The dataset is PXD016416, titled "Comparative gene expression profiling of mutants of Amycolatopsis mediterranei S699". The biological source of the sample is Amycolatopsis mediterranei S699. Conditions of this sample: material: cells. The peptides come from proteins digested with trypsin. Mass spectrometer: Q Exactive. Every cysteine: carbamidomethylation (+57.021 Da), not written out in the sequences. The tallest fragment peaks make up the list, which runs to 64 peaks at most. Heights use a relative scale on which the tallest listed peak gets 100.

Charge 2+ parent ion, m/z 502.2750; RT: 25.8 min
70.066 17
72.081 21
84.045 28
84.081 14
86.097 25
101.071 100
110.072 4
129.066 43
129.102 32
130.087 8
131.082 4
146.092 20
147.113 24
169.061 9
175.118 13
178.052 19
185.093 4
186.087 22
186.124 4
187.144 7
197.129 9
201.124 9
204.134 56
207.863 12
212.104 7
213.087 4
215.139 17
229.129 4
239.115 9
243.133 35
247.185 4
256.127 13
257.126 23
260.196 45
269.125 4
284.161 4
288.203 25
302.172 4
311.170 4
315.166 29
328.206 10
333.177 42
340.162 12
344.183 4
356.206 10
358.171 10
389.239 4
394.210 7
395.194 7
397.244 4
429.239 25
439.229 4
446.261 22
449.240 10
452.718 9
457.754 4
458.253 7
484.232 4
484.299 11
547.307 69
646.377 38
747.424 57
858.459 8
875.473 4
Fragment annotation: Imm-V = 72.081 | Imm-E-H2O = 84.045 | Imm-K-NH3 = 84.081 | Imm-L/I = 86.097 | a2 = 101.071 | b2 = 129.066 | y1-H2O = 129.102 | y1-NH3 = 130.087 | y1 = 147.113 | int GQ = 186.087 | y2-H2O = 186.124 | int TI-CO = 187.144 | int TI-H2O = 197.129 | int TV = 201.124 | y2 = 204.134 | int TI = 215.139 | a3 = 229.129 | b3-H2O = 239.115 | int IE = 243.133 | b3 = 257.126 | int TVT-H2O = 284.161 | int TVT = 302.172 | y3-H2O = 315.166 | y3 = 333.177 | b4-H2O = 340.162 | int TIE = 344.183 | b4 = 358.171 | b5-H2O = 439.229 | y4 = 446.261 | y9-H2O^2 = 457.754 | y5 = 547.307 | y6 = 646.377 | y7 = 747.424 | y8-NH3 = 858.459
Call: AGQTVTIEGK
Chance of being right: 0.99
PTMs: none
Elemental formula: C42H74N12O16
Calculated monoisotopic mass: 1002.5346 Da
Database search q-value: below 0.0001
Protein match: Succinate--CoA ligase [ADP-forming] subunit alpha (sucD, A0A9R0U686)
Residues: 44-53
Taxon: Amycolatopsis mediterranei